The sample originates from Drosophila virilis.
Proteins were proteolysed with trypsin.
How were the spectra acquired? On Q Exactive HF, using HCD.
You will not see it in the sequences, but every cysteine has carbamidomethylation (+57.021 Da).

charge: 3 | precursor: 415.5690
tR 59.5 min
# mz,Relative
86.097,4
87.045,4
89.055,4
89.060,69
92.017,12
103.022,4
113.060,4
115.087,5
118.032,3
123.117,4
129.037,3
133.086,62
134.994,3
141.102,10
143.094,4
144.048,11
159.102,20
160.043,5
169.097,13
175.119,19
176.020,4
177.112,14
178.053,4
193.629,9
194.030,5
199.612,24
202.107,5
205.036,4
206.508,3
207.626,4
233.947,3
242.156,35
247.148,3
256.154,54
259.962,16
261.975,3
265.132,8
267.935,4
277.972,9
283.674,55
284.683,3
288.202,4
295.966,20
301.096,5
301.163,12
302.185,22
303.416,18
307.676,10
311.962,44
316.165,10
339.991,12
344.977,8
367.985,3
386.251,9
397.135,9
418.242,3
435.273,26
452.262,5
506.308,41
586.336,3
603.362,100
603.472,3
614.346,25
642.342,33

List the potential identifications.
SGRLPMPAFLR (near certain, 99%)

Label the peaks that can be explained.
y5 603.362, b5++ 256.154, y4 506.308, b6 642.342, y3 435.273, a6 614.346, y5++ 302.185, y1 175.119, b3 301.163, internal PAF 316.165, imm. L/I 86.097, b4++ 207.626, y2 288.202, b5-H2O++ 247.148, y5-NH3 586.336, y3-NH3 418.242

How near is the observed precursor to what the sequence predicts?
The error is -0.6 ppm relative to the theoretical m/z of 415.5693.